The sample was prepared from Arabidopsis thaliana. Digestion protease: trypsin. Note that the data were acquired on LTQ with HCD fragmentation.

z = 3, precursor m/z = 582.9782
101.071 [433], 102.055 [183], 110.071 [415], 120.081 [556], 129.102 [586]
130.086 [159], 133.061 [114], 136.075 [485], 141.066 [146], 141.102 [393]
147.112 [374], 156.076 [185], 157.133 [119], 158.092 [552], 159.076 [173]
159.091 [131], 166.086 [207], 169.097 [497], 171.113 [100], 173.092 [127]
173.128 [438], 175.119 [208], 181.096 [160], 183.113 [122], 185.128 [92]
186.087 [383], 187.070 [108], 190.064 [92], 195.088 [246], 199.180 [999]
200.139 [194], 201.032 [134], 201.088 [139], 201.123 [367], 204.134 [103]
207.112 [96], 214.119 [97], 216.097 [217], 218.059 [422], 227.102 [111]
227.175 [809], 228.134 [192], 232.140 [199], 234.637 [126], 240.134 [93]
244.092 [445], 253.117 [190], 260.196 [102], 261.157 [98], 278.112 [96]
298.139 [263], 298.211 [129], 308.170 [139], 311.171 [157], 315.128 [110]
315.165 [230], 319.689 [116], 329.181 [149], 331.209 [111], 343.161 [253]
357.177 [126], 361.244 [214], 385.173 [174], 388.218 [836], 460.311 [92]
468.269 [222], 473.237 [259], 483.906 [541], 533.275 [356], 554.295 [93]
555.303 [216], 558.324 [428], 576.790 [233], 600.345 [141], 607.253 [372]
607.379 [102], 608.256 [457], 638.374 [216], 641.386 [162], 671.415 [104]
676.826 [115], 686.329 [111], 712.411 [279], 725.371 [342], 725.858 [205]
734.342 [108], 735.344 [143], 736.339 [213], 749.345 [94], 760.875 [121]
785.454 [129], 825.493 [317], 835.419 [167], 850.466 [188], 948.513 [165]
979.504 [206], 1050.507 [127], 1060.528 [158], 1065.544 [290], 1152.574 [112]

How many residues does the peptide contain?
17 residues.

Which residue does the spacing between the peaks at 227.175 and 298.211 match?
Spacing 71.036 -> alanine (A), residue mass 71.037.

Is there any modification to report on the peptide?
No.

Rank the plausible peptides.
IIAPAESPNTDGIHVGR (confidence 0.99)

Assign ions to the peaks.
102.055: immonium E
110.071: immonium H
158.092: y1-NH3+
175.119: y1+
199.180: a2+
227.175: b2+
232.140: y2+
234.637: y4++
240.134: internal APA
298.139: internal PAE
298.211: b3+
308.170: internal GIH
319.689: y6++
331.209: y3+
385.173: internal PAES
468.269: y4+
483.906: y14+++
533.275: y10++
576.790: y11++
638.374: y6+
676.826: y13++
760.875: y15++
1065.544: y10+
1152.574: y11+